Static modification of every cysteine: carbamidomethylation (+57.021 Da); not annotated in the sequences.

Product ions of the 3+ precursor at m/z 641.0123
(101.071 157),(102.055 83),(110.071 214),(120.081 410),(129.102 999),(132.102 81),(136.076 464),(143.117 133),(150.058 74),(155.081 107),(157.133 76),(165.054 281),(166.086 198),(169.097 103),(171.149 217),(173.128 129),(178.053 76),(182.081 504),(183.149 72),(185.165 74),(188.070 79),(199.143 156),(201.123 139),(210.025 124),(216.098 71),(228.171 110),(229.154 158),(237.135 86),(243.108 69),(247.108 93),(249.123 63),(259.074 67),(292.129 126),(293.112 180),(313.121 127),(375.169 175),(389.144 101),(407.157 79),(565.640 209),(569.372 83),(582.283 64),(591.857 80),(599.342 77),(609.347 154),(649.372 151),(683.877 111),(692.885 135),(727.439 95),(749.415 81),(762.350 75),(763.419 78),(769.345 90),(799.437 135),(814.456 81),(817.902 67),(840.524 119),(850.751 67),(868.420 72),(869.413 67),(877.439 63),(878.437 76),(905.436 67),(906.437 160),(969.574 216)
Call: VKEELSKIAAIDSLNQY
Certainty: 0.99
Runners-up: nothing close
Modifications: none | Molecular formula: C85H141N21O29 | Mass error: -2.8 ppm | Intensity explained: 27% | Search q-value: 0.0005 | Source protein: Kynurenine--oxoglutarate transaminase 3 (KYAT3, Q6YP21) | Residues: 81-97 | Precursor neutral mass: 1920.015 Da
Matched peaks: 182.081 -> y1 | 136.076 -> imm Y | 293.112 -> y2-NH3 | 101.071 -> imm Q | 649.372 -> b12++ | 692.885 -> b13++ | 292.129 -> y2-H2O | 683.877 -> b13-H2O++ | 228.171 -> b2 | 102.055 -> imm E | 814.456 -> b7 | 749.415 -> b14++ | 591.857 -> b11++ | 407.157 -> y3-NH3 | 599.342 -> b5 | 905.436 -> y8-H2O

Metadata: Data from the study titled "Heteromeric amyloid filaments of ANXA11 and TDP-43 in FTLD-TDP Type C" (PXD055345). The material is from Homo sapiens. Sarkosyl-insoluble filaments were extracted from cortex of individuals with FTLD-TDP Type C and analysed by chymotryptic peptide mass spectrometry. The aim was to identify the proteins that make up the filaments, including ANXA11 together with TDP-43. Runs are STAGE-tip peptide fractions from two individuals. Sample conditions: material: prefrontal cortex, sarkosyl-insoluble filament extract; clinical group: FTLD-TDP type C; extract: sarkosyl-insoluble, chymotrypsin digest; fraction: 4. The peptides come from proteins digested with chymotrypsin. Peptides were fragmented with HCD and the spectra were recorded on Q Exactive Plus.